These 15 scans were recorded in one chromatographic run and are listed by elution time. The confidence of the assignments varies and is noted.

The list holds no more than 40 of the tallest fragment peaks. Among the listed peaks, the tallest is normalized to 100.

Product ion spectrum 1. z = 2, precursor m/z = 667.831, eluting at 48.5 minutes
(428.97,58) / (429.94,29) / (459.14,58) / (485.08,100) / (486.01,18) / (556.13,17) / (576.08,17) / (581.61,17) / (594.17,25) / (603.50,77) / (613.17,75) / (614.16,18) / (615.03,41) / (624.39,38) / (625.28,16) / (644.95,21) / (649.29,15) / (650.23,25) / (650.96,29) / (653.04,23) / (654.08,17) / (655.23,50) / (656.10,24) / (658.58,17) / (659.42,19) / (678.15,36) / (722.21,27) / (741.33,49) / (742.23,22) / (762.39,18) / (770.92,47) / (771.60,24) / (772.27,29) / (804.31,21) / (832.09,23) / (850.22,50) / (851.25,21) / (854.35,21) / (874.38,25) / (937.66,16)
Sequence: FTCEIQGAPNVR
Conf.: highly likely
PTMs: none; Bond coverage: 5 of 11; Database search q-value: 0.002; Measured neutral mass: 1333.647 Da
Peak labels:
(428.97,58) (?) / (429.94,29) (?) / (459.14,58) (?) / (485.08,100) (y4) / (486.01,18) (y4 isotope) / (556.13,17) (y5) / (576.08,17) (b5-H2O) / (581.61,17) (?) / (594.17,25) (b5) / (603.50,77) (?) / (613.17,75) (y6) / (614.16,18) (y6 isotope) / (615.03,41) (?) / (624.39,38) (?) / (625.28,16) (?) / (644.95,21) (?) / (649.29,15) (?) / (650.23,25) (?) / (650.96,29) (?) / (653.04,23) (?) / (654.08,17) (?) / (655.23,50) (?) / (656.10,24) (?) / (658.58,17) (parent-H2O++) / (659.42,19) (?) / (678.15,36) (?) / (722.21,27) (b6) / (741.33,49) (y7) / (742.23,22) (y7 isotope) / (762.39,18) (?) / (770.92,47) (?) / (771.60,24) (?) / (772.27,29) (?) / (804.31,21) (?) / (832.09,23) (?) / (850.22,50) (b8) / (851.25,21) (b8 isotope) / (854.35,21) (y8) / (874.38,25) (?) / (937.66,16) (?)

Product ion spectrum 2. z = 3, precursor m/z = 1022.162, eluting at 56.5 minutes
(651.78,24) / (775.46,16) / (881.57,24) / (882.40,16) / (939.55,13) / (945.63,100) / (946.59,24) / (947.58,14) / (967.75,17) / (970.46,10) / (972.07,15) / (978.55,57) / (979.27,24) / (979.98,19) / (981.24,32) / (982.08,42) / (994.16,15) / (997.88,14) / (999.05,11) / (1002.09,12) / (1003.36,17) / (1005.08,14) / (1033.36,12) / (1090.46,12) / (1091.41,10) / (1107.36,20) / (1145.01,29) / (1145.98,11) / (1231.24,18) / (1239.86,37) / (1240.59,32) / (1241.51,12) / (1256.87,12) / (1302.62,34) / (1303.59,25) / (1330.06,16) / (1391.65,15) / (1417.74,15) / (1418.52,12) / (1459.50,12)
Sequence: Q(deam)TPEEPPKEAPPEDQSPTAEEPTGIFLK via the M+1 peak
Conf.: about even
Not ruled out: QTPEEPPKEAPPEDQ(deam)SPTAEEPTGIFLK via the M+1 peak [less likely]
Measured neutral mass: 3063.464 Da (M+1 peak)
Peak labels (first sequence):
(651.78,24) (b12++ or y12++) / (775.46,16) (y7) / (881.57,24) (y16++ or b16++) / (882.40,16) (?) / (939.55,13) (?) / (945.63,100) (y26+++) / (946.59,24) (?) / (947.58,14) (?) / (967.75,17) (?) / (970.46,10) (?) / (972.07,15) (?) / (978.55,57) (y18++) / (979.27,24) (?) / (979.98,19) (?) / (981.24,32) (?) / (982.08,42) (?) / (994.16,15) (?) / (997.88,14) (?) / (999.05,11) (?) / (1002.09,12) (?) / (1003.36,17) (?) / (1005.08,14) (?) / (1033.36,12) (y9) / (1090.46,12) (b10-H2O) / (1091.41,10) (b10-H2O isotope) / (1107.36,20) (?) / (1145.01,29) (b21++) / (1145.98,11) (?) / (1231.24,18) (?) / (1239.86,37) (y23++) / (1240.59,32) (?) / (1241.51,12) (?) / (1256.87,12) (?) / (1302.62,34) (y12 or b12) / (1303.59,25) (?) / (1330.06,16) (?) / (1391.65,15) (?) / (1417.74,15) (?) / (1418.52,12) (?) / (1459.50,12) (?)

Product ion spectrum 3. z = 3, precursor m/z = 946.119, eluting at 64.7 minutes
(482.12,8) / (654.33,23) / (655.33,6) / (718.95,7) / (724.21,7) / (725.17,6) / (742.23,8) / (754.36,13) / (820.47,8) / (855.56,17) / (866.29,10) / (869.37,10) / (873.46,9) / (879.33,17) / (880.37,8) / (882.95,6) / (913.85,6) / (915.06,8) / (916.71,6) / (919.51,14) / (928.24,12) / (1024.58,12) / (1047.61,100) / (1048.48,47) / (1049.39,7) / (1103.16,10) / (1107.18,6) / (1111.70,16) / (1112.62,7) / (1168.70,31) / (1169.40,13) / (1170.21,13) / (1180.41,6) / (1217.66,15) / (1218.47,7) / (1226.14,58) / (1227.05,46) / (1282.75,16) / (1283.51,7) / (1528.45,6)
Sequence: EAALN(deam)NQPMQVMAEPSNEPAPALFHK via the M+1 peak
Conf.: highly likely
PTMs: deamidation on N5; Bond coverage: 11 of 25; Measured neutral mass: 2835.335 Da (M+1 peak)
Peak labels:
(482.12,8) (b5-H2O) / (654.33,23) (y12++) / (655.33,6) (?) / (718.95,7) (y13++) / (724.21,7) (b7-H2O) / (725.17,6) (?) / (742.23,8) (b7) / (754.36,13) (y14++) / (820.47,8) (?) / (855.56,17) (y23+++) / (866.29,10) (?) / (869.37,10) (y16++) / (873.46,9) (?) / (879.33,17) (y24+++) / (880.37,8) (?) / (882.95,6) (?) / (913.85,6) (b17++) / (915.06,8) (?) / (916.71,6) (?) / (919.51,14) (?) / (928.24,12) (?) / (1024.58,12) (?) / (1047.61,100) (y19++) / (1048.48,47) (?) / (1049.39,7) (?) / (1103.16,10) (?) / (1107.18,6) (?) / (1111.70,16) (y20++) / (1112.62,7) (?) / (1168.70,31) (y21++) / (1169.40,13) (?) / (1170.21,13) (?) / (1180.41,6) (b11-NH3) / (1217.66,15) (?) / (1218.47,7) (?) / (1226.14,58) (y22++) / (1227.05,46) (?) / (1282.75,16) (y23++) / (1283.51,7) (?) / (1528.45,6) (b14)

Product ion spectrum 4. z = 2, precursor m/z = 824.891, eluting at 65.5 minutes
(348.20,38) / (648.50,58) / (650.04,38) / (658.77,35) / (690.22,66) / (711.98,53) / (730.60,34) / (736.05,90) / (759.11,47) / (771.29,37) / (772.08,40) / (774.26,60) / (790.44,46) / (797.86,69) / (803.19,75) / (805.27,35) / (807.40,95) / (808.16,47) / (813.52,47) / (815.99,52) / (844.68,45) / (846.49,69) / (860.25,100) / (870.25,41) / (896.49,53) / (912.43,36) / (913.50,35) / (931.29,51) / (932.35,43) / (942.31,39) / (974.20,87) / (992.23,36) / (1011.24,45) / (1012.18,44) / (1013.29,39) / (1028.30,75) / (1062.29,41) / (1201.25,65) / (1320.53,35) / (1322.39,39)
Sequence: NLTEEMAGLDEN(deam)IAK
Conf.: highly likely
PTMs: deamidation on N12; Bond coverage: 6 of 14; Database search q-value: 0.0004; Measured neutral mass: 1647.767 Da
Peak labels:
(348.20,38) (?) / (648.50,58) (?) / (650.04,38) (?) / (658.77,35) (?) / (690.22,66) (y6) / (711.98,53) (?) / (730.60,34) (?) / (736.05,90) (?) / (759.11,47) (?) / (771.29,37) (?) / (772.08,40) (?) / (774.26,60) (?) / (790.44,46) (?) / (797.86,69) (?) / (803.19,75) (y7) / (805.27,35) (?) / (807.40,95) (?) / (808.16,47) (?) / (813.52,47) (?) / (815.99,52) (parent-H2O++) / (844.68,45) (?) / (846.49,69) (?) / (860.25,100) (y8) / (870.25,41) (?) / (896.49,53) (?) / (912.43,36) (?) / (913.50,35) (?) / (931.29,51) (y9) / (932.35,43) (?) / (942.31,39) (?) / (974.20,87) (?) / (992.23,36) (?) / (1011.24,45) (?) / (1012.18,44) (?) / (1013.29,39) (?) / (1028.30,75) (?) / (1062.29,41) (y10) / (1201.25,65) (?) / (1320.53,35) (y12) / (1322.39,39) (?)

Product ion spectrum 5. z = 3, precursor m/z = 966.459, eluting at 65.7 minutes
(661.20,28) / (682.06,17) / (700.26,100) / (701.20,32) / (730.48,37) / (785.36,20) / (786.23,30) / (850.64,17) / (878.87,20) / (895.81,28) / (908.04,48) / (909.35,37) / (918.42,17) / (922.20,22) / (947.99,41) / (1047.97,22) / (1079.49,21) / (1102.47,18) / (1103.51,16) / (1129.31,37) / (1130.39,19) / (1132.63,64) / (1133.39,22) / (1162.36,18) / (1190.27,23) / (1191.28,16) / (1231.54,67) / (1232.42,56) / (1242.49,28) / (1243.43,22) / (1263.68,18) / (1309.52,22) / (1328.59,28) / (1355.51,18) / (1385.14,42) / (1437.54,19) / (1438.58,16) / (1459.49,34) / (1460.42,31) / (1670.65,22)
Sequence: KLEFDGLYITEQPEDDDVKGQWDR via the M+1 peak
Conf.: highly likely
PTMs: none; Bond coverage: 10 of 23; Measured neutral mass: 2896.355 Da (M+1 peak)
Peak labels:
(661.20,28) (y5) / (682.06,17) (?) / (700.26,100) (?) / (701.20,32) (?) / (730.48,37) (y12++) / (785.36,20) (b7-H2O or y13-H2O++) / (786.23,30) (b7-NH3) / (850.64,17) (?) / (878.87,20) (?) / (895.81,28) (?) / (908.04,48) (b23+++) / (909.35,37) (y15++) / (918.42,17) (?) / (922.20,22) (?) / (947.99,41) (?) / (1047.97,22) (y17++) / (1079.49,21) (b9) / (1102.47,18) (?) / (1103.51,16) (?) / (1129.31,37) (?) / (1130.39,19) (?) / (1132.63,64) (y19++) / (1133.39,22) (?) / (1162.36,18) (b10-H2O) / (1190.27,23) (y20++) / (1191.28,16) (?) / (1231.54,67) (?) / (1232.42,56) (?) / (1242.49,28) (?) / (1243.43,22) (?) / (1263.68,18) (y21++) / (1309.52,22) (b11) / (1328.59,28) (y22++) / (1355.51,18) (?) / (1385.14,42) (?) / (1437.54,19) (b12) / (1438.58,16) (b12 isotope) / (1459.49,34) (y12) / (1460.42,31) (y12 isotope) / (1670.65,22) (?)

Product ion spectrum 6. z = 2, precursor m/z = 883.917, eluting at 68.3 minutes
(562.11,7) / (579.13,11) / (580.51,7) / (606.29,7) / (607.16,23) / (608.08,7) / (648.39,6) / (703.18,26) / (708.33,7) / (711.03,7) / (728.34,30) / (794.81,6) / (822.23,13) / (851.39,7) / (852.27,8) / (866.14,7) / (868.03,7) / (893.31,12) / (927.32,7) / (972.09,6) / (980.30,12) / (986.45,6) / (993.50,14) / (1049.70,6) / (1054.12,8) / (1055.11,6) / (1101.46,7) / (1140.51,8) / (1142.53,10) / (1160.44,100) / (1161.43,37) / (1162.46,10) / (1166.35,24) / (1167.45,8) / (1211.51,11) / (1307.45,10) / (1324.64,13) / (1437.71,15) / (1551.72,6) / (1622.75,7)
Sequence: MWAAFPPDVGGNVDYK
Conf.: about even
Measured neutral mass: 1765.819 Da
Peak labels:
(562.11,7) (?) / (579.13,11) (a5) / (580.51,7) (?) / (606.29,7) (?) / (607.16,23) (b5) / (608.08,7) (b5 isotope) / (648.39,6) (?) / (703.18,26) (?) / (708.33,7) (?) / (711.03,7) (?) / (728.34,30) (?) / (794.81,6) (?) / (822.23,13) (?) / (851.39,7) (y8) / (852.27,8) (?) / (866.14,7) (?) / (868.03,7) (?) / (893.31,12) (?) / (927.32,7) (?) / (972.09,6) (?) / (980.30,12) (?) / (986.45,6) (?) / (993.50,14) (?) / (1049.70,6) (?) / (1054.12,8) (?) / (1055.11,6) (?) / (1101.46,7) (a11) / (1140.51,8) (?) / (1142.53,10) (y11-H2O) / (1160.44,100) (y11) / (1161.43,37) (y11 isotope) / (1162.46,10) (?) / (1166.35,24) (?) / (1167.45,8) (?) / (1211.51,11) (?) / (1307.45,10) (y12) / (1324.64,13) (b13-H2O) / (1437.71,15) (?) / (1551.72,6) (?) / (1622.75,7) (?)

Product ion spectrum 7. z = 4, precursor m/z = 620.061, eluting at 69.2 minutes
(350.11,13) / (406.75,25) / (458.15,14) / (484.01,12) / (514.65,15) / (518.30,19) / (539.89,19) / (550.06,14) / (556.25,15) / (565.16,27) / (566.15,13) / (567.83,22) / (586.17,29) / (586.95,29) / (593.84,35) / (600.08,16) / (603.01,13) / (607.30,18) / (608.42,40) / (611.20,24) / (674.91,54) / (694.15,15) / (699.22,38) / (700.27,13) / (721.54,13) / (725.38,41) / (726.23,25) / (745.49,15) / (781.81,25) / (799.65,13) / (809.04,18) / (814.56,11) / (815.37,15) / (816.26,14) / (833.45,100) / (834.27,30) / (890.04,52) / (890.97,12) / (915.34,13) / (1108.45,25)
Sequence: REWNILCITDVVYNHTATNSK
Conf.: highly likely
PTMs: none; Bond coverage: 8 of 20; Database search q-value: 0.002; Measured neutral mass: 2476.215 Da
Peak labels:
(350.11,13) (b5++) / (406.75,25) (b6++) / (458.15,14) (b7++) / (484.01,12) (y13+++) / (514.65,15) (?) / (518.30,19) (y9++) / (539.89,19) (?) / (550.06,14) (?) / (556.25,15) (y15+++ or b9-H2O++) / (565.16,27) (?) / (566.15,13) (?) / (567.83,22) (y10++) / (586.17,29) (b4) / (586.95,29) (?) / (593.84,35) (y16+++) / (600.08,16) (?) / (603.01,13) (?) / (607.30,18) (?) / (608.42,40) (y11-H2O++) / (611.20,24) (?) / (674.91,54) (y12++) / (694.15,15) (?) / (699.22,38) (b5) / (700.27,13) (b5 isotope) / (721.54,13) (?) / (725.38,41) (y13++) / (726.23,25) (?) / (745.49,15) (?) / (781.81,25) (y14++) / (799.65,13) (?) / (809.04,18) (?) / (814.56,11) (?) / (815.37,15) (?) / (816.26,14) (?) / (833.45,100) (y15++) / (834.27,30) (?) / (890.04,52) (y16++) / (890.97,12) (?) / (915.34,13) (b7) / (1108.45,25) (?)

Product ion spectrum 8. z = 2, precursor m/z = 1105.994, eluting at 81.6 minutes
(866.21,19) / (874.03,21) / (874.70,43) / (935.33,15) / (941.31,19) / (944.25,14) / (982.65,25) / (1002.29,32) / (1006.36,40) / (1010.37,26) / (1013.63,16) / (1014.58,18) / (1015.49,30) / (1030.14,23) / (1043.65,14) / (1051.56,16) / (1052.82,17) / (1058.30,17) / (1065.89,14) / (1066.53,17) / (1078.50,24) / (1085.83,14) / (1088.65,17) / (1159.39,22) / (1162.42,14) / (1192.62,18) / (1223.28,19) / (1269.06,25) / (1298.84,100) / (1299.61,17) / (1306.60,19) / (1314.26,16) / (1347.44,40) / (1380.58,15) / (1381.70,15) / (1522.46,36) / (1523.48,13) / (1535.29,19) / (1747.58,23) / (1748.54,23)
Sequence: ISFDPQDTFESEFYLDEK via the M+1 peak
Conf.: about even
Measured neutral mass: 2209.973 Da (M+1 peak)
Peak labels:
(866.21,19) (?) / (874.03,21) (?) / (874.70,43) (y14++) / (935.33,15) (?) / (941.31,19) (?) / (944.25,14) (?) / (982.65,25) (?) / (1002.29,32) (?) / (1006.36,40) (?) / (1010.37,26) (?) / (1013.63,16) (?) / (1014.58,18) (?) / (1015.49,30) (?) / (1030.14,23) (?) / (1043.65,14) (?) / (1051.56,16) (?) / (1052.82,17) (?) / (1058.30,17) (?) / (1065.89,14) (?) / (1066.53,17) (?) / (1078.50,24) (?) / (1085.83,14) (?) / (1088.65,17) (?) / (1159.39,22) (y9) / (1162.42,14) (b10-H2O) / (1192.62,18) (?) / (1223.28,19) (?) / (1269.06,25) (?) / (1298.84,100) (?) / (1299.61,17) (?) / (1306.60,19) (?) / (1314.26,16) (?) / (1347.44,40) (?) / (1380.58,15) (?) / (1381.70,15) (?) / (1522.46,36) (y12) / (1523.48,13) (y12 isotope) / (1535.29,19) (?) / (1747.58,23) (y14) / (1748.54,23) (y14 isotope)

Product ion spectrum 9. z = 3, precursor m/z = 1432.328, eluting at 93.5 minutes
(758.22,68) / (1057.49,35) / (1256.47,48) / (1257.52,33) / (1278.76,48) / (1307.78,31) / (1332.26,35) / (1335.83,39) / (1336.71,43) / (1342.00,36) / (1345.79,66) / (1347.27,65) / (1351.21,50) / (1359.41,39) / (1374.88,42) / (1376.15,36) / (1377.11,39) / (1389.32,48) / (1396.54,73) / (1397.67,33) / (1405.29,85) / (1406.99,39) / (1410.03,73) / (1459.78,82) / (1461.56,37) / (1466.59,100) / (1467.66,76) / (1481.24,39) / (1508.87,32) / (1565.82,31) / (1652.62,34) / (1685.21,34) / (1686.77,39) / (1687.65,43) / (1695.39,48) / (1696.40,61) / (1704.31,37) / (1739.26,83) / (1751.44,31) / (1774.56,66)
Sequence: EMQENDASMQNVVFDYLHATAFQGTPLAQ(deam)AVEGPSENVR
Conf.: about even
Not ruled out: EMQENDASMQNVVFDYLHATAFQ(deam)GTPLAQAVEGPSENVR [less likely]; EMQENDASMQNVVFDYLHATAFQGTPLAQAVEGPSENVR via the M+1 peak [less likely]; EMQEN(deam)DASMQNVVFDYLHATAFQGTPLAQAVEGPSENVR [less likely]
Measured neutral mass: 4293.962 Da
Peak labels (first sequence):
(758.22,68) (y7) / (1057.49,35) (y10) / (1256.47,48) (?) / (1257.52,33) (?) / (1278.76,48) (?) / (1307.78,31) (?) / (1332.26,35) (?) / (1335.83,39) (b23++) / (1336.71,43) (y25++) / (1342.00,36) (?) / (1345.79,66) (y37+++) / (1347.27,65) (?) / (1351.21,50) (?) / (1359.41,39) (?) / (1374.88,42) (?) / (1376.15,36) (?) / (1377.11,39) (?) / (1389.32,48) (y38+++) / (1396.54,73) (?) / (1397.67,33) (?) / (1405.29,85) (?) / (1406.99,39) (?) / (1410.03,73) (y26++) / (1459.78,82) (y27++) / (1461.56,37) (?) / (1466.59,100) (?) / (1467.66,76) (?) / (1481.24,39) (?) / (1508.87,32) (?) / (1565.82,31) (?) / (1652.62,34) (?) / (1685.21,34) (?) / (1686.77,39) (?) / (1687.65,43) (?) / (1695.39,48) (?) / (1696.40,61) (?) / (1704.31,37) (?) / (1739.26,83) (y32++) / (1751.44,31) (?) / (1774.56,66) (?)

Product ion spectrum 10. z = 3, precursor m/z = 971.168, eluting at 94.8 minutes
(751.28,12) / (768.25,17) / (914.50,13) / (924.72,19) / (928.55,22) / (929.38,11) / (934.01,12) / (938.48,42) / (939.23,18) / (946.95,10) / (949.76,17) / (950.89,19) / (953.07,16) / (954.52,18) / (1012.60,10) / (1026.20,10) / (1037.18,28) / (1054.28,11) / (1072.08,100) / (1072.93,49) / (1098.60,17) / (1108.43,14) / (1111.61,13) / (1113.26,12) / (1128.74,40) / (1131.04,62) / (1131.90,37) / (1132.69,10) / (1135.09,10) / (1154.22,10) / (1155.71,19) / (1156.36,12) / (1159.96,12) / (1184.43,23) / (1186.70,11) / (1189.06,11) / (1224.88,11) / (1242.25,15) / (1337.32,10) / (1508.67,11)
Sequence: unknown
Measured neutral mass: 2910.482 Da

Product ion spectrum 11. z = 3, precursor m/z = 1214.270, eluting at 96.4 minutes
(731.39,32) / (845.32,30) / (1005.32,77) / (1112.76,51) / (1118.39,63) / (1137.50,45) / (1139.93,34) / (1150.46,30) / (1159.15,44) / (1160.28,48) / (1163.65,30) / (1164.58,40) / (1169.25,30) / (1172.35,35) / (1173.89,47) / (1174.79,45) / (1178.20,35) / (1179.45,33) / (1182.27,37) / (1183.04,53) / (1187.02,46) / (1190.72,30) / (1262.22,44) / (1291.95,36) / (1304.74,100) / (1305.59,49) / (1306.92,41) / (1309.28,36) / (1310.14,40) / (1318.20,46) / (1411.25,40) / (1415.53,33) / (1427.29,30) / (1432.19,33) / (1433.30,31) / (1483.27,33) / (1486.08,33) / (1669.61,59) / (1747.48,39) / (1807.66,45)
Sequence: FVQIC(cam)KEEDFMQLSPQELISVISNDSLNVEK via the M+1 peak
Conf.: about even
Not ruled out: FVQ(deam)IC(cam)KEEDFMQLSPQELISVISNDSLNVEK [less likely]
Measured neutral mass: 3639.788 Da (M+1 peak)
Peak labels (first sequence):
(731.39,32) (?) / (845.32,30) (?) / (1005.32,77) (y9) / (1112.76,51) (?) / (1118.39,63) (y10) / (1137.50,45) (?) / (1139.93,34) (?) / (1150.46,30) (?) / (1159.15,44) (?) / (1160.28,48) (?) / (1163.65,30) (?) / (1164.58,40) (?) / (1169.25,30) (?) / (1172.35,35) (y21++) / (1173.89,47) (?) / (1174.79,45) (?) / (1178.20,35) (?) / (1179.45,33) (?) / (1182.27,37) (?) / (1183.04,53) (?) / (1187.02,46) (?) / (1190.72,30) (?) / (1262.22,44) (?) / (1291.95,36) (?) / (1304.74,100) (y12) / (1305.59,49) (y12 isotope) / (1306.92,41) (?) / (1309.28,36) (?) / (1310.14,40) (?) / (1318.20,46) (b22++) / (1411.25,40) (?) / (1415.53,33) (?) / (1427.29,30) (b11) / (1432.19,33) (?) / (1433.30,31) (?) / (1483.27,33) (?) / (1486.08,33) (?) / (1669.61,59) (?) / (1747.48,39) (b30++) / (1807.66,45) (?)

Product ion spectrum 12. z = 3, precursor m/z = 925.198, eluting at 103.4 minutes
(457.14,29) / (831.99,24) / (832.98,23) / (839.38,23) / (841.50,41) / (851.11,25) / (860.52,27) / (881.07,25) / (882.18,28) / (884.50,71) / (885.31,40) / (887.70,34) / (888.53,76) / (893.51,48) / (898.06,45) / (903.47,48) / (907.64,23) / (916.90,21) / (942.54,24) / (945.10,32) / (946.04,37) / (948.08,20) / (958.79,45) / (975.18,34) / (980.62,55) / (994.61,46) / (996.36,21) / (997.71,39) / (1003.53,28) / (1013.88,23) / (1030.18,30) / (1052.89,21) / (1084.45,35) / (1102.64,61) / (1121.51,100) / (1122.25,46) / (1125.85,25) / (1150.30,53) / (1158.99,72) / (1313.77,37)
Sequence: IKDVIPQGAINELTALVLVNTIYFK via the M+1 peak
Conf.: more likely than not
Measured neutral mass: 2772.572 Da (M+1 peak)
Peak labels:
(457.14,29) (y3) / (831.99,24) (?) / (832.98,23) (?) / (839.38,23) (b16++) / (841.50,41) (?) / (851.11,25) (?) / (860.52,27) (y15-H2O++) / (881.07,25) (?) / (882.18,28) (?) / (884.50,71) (y7) / (885.31,40) (y7 isotope) / (887.70,34) (?) / (888.53,76) (b17++) / (893.51,48) (?) / (898.06,45) (?) / (903.47,48) (?) / (907.64,23) (?) / (916.90,21) (?) / (942.54,24) (?) / (945.10,32) (b18++) / (946.04,37) (?) / (948.08,20) (?) / (958.79,45) (?) / (975.18,34) (?) / (980.62,55) (?) / (994.61,46) (b19++) / (996.36,21) (?) / (997.71,39) (y8) / (1003.53,28) (?) / (1013.88,23) (?) / (1030.18,30) (?) / (1052.89,21) (?) / (1084.45,35) (?) / (1102.64,61) (?) / (1121.51,100) (?) / (1122.25,46) (?) / (1125.85,25) (?) / (1150.30,53) (?) / (1158.99,72) (b22++ or y21++) / (1313.77,37) (b24++)

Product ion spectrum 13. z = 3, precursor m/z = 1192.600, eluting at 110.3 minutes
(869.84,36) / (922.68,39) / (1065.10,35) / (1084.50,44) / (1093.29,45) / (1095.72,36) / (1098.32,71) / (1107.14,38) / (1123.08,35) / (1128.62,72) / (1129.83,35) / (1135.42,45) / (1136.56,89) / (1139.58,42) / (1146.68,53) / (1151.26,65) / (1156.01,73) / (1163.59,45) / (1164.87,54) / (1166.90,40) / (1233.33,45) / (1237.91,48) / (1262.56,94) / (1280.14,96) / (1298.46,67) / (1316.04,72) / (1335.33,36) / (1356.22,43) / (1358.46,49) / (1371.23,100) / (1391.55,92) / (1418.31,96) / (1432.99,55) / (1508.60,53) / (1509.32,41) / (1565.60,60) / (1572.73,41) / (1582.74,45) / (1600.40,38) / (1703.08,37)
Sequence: IGLYLSFADGVLAFYDASN(deam)PDVLTPIFSFHER
Conf.: less likely
Measured neutral mass: 3574.778 Da
Peak labels:
(869.84,36) (?) / (922.68,39) (?) / (1065.10,35) (?) / (1084.50,44) (?) / (1093.29,45) (?) / (1095.72,36) (?) / (1098.32,71) (y29+++) / (1107.14,38) (?) / (1123.08,35) (?) / (1128.62,72) (y19++) / (1129.83,35) (?) / (1135.42,45) (?) / (1136.56,89) (b11) / (1139.58,42) (?) / (1146.68,53) (?) / (1151.26,65) (?) / (1156.01,73) (?) / (1163.59,45) (?) / (1164.87,54) (?) / (1166.90,40) (?) / (1233.33,45) (?) / (1237.91,48) (?) / (1262.56,94) (?) / (1280.14,96) (?) / (1298.46,67) (y23++) / (1316.04,72) (?) / (1335.33,36) (?) / (1356.22,43) (y24++) / (1358.46,49) (?) / (1371.23,100) (?) / (1391.55,92) (y25++) / (1418.31,96) (?) / (1432.99,55) (?) / (1508.60,53) (y27++) / (1509.32,41) (?) / (1565.60,60) (y28++) / (1572.73,41) (?) / (1582.74,45) (?) / (1600.40,38) (?) / (1703.08,37) (?)

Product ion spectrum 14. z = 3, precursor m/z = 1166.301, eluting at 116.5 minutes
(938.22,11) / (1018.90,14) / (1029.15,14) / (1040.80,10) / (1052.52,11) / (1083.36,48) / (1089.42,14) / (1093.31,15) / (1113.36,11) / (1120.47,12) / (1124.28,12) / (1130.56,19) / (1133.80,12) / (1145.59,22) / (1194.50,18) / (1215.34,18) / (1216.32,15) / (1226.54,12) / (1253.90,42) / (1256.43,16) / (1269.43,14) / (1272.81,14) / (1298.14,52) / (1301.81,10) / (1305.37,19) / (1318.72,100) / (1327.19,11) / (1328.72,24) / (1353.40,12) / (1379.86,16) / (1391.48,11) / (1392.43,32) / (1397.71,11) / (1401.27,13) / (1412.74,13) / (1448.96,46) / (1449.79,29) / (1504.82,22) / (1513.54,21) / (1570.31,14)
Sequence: VAGMLQNFEGNAVAAIAGGLVDAEALVALKDLLNK via the M+1 peak
Conf.: less likely
Not ruled out: VAGMLQNFEGN(deam)AVAAIAGGLVDAEALVALKDLLNK [less likely]
Measured neutral mass: 3495.881 Da (M+1 peak)
Peak labels (first sequence):
(938.22,11) (?) / (1018.90,14) (?) / (1029.15,14) (?) / (1040.80,10) (?) / (1052.52,11) (?) / (1083.36,48) (y22++) / (1089.42,14) (?) / (1093.31,15) (?) / (1113.36,11) (?) / (1120.47,12) (?) / (1124.28,12) (?) / (1130.56,19) (?) / (1133.80,12) (?) / (1145.59,22) (?) / (1194.50,18) (?) / (1215.34,18) (?) / (1216.32,15) (?) / (1226.54,12) (?) / (1253.90,42) (y26++) / (1256.43,16) (?) / (1269.43,14) (?) / (1272.81,14) (?) / (1298.14,52) (?) / (1301.81,10) (?) / (1305.37,19) (?) / (1318.72,100) (y27++) / (1327.19,11) (b28++) / (1328.72,24) (?) / (1353.40,12) (?) / (1379.86,16) (y13-H2O) / (1391.48,11) (?) / (1392.43,32) (?) / (1397.71,11) (y13) / (1401.27,13) (?) / (1412.74,13) (?) / (1448.96,46) (y29++) / (1449.79,29) (?) / (1504.82,22) (?) / (1513.54,21) (?) / (1570.31,14) (?)

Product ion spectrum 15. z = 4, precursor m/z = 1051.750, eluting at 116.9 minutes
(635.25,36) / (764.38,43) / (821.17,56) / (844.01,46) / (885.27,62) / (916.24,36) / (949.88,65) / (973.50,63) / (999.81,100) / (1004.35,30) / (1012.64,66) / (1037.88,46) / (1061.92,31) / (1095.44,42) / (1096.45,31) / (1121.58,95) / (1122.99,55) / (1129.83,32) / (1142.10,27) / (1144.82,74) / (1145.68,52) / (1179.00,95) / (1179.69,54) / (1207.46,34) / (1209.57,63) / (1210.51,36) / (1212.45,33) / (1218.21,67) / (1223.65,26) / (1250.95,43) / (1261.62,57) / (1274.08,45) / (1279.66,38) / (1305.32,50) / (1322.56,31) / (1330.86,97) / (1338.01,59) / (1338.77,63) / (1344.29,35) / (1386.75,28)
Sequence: no peptide assigned
Measured neutral mass: 4202.971 Da

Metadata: Protein cleavage by trypsin. Method used for fragmentation: CID. Expect fragment mass errors of up to 0.5 m/z.